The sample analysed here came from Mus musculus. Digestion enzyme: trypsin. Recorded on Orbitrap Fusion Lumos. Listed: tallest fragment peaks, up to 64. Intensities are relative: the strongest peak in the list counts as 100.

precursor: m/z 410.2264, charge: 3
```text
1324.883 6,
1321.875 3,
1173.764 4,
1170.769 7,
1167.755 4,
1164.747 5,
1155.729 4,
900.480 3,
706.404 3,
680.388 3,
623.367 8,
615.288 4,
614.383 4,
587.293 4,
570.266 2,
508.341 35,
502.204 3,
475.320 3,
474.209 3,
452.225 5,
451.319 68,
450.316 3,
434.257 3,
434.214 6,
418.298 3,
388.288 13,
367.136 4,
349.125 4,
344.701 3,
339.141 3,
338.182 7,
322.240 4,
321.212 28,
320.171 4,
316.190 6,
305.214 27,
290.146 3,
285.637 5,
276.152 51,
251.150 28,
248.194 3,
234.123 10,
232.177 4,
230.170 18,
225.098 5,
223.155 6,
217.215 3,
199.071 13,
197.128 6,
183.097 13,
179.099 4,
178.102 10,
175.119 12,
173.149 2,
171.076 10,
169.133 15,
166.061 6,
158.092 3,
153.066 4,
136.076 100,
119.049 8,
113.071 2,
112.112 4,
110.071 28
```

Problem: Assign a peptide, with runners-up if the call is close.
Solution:
  LHSNYYK(tmtpro), 98%

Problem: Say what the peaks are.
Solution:
  110.071 Imm-H
  136.076 Imm-Y
  223.155 a2
  251.150 b2
  305.214 cleaved tag
  320.171 b3-H2O
  338.182 b3
  339.141 internal HSN
  434.214 b4-H2O
  451.319 y1
  452.225 b4
  502.204 internal HSNY
  587.293 a5
  614.383 y2
  615.288 b5

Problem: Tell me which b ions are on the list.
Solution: b2, b3, b4 and b5.

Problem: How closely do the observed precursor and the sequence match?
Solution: Using the theoretical m/z of 410.2264, one obtains an error of +0.1 ppm.